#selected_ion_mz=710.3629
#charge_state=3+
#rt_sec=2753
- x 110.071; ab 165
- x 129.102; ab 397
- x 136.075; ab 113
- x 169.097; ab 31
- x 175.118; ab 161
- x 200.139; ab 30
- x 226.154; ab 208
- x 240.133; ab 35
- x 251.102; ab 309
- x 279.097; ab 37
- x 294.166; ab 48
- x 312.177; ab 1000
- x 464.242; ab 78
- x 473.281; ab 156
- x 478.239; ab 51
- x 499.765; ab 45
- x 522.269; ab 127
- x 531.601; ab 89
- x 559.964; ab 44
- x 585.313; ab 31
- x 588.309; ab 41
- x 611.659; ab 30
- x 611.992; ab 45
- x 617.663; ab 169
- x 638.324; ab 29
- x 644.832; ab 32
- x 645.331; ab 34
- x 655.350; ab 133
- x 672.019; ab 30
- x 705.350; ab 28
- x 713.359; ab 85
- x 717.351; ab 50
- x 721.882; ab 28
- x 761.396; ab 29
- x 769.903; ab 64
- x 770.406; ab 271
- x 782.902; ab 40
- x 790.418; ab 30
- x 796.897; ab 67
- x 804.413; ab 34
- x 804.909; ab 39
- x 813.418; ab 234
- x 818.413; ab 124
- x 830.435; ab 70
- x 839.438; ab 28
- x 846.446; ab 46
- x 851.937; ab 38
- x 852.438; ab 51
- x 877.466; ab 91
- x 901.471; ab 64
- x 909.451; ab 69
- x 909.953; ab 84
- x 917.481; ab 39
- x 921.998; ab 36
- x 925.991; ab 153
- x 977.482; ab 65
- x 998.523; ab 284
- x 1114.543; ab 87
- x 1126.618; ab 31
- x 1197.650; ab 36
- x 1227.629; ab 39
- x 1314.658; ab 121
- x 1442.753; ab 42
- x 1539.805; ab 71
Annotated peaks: y(1) +R = 175.118 | y(2) +H = 312.177 | y(10)(2+) = 644.832 | y(11)(2+) +H = 713.359 | y(12)(2+) +L = 769.903 | y(13)(2+) +S = 813.418 | y(14)(2+) +K = 877.466 | y(14)(3+) = 585.313 | y(15)(2+) +P = 925.991 | y(15)(3+) = 617.663 | y(16)(3+) +Y = 672.019 | b(2) +DY = 279.097 | b(14)(2+) = 851.937 | b(15)(2+) +D = 909.451 | y(2)-18 = 294.166 | y(13)-18(2+) = 804.413 | y(13)-17(2+) = 804.909 | y(15)-17(2+) = 917.481 | y(16)-18(2+) = 998.523 | a(2) = 251.102 | int PK = 226.154 | Imm-H = 110.071 | Imm-Y = 136.075 | y(10)(2+) isotope = 645.331 | b(14)(2+) isotope = 852.438 | b(15)(2+) isotope = 909.953
Top hit: DYPKSLHMYANRLLDHR
Estimated confidence: 0.99
Modifications: none
Calculated mass: 2128.0636 Da
Mass error: +1.5 ppm
Share of listed intensity explained: 57%
Backbone bonds with an ion: 10 of 16
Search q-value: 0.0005
Stretches of unproven order: M8-L14

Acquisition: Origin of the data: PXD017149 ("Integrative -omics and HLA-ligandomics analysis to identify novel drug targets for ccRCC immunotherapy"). Organism: Homo sapiens. Experimental condition: material: tumor tissue; clinical group: clear cell renal cell carcinoma; extract: HLA class II peptides (Tü39 and L243 immunoprecipitation). A protease was not used on the sample before the peptides were measured. Note that the data were acquired on LTQ Orbitrap with HCD fragmentation.